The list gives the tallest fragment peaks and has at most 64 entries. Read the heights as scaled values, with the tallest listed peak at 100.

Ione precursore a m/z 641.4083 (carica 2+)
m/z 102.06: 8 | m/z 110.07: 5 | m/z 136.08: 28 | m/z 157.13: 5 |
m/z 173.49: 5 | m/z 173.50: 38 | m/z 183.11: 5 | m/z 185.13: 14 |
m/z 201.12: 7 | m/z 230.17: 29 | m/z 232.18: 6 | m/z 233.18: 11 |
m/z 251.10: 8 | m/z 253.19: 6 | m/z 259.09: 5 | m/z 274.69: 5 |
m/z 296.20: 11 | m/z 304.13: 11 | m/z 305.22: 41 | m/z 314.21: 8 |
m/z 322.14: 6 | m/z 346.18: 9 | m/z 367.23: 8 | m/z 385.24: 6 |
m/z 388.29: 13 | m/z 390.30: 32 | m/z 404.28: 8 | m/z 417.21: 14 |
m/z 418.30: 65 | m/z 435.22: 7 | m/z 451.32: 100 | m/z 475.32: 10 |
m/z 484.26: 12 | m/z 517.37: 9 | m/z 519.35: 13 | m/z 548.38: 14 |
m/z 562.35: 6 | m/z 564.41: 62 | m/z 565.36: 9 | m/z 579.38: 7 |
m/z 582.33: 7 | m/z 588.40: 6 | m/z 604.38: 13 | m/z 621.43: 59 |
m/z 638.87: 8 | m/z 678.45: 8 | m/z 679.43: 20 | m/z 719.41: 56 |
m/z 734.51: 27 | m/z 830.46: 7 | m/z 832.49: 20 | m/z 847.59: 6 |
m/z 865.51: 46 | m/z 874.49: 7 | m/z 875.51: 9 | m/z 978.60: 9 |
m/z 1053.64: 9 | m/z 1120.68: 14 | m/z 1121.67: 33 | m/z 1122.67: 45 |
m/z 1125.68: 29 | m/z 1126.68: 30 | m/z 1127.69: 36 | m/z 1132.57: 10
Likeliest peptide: IAYSLLGLK[+304.2071]
Conf.: 99%
Calculated monoisotopic mass: 1280.8029 Da
Error: -0.6 ppm
Share of listed intensity explained: 34%
Bonds covered: 6 of 8
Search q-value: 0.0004
Precursor neutral mass: 1280.802 Da
Order taken from the database: I1-A2, Y3-S4
Interpreted peaks: imm. Y = 136.08; a2 = 157.13; b2 = 185.13; SLL-18 internal = 296.20; AYS-18 internal = 304.13; tag ion = 305.22; SLL internal = 314.21; AYS internal = 322.14; b4-18 = 417.21; b4 = 435.22; y1 = 451.32; y2 = 564.41; y3 = 621.43; y4 = 734.51; y5 = 847.59

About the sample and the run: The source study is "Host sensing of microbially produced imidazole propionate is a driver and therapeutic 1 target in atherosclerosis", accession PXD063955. Source species: Mus musculus. The proteins had been digested by trypsin. Instrument: Orbitrap Fusion (fragmentation by HCD).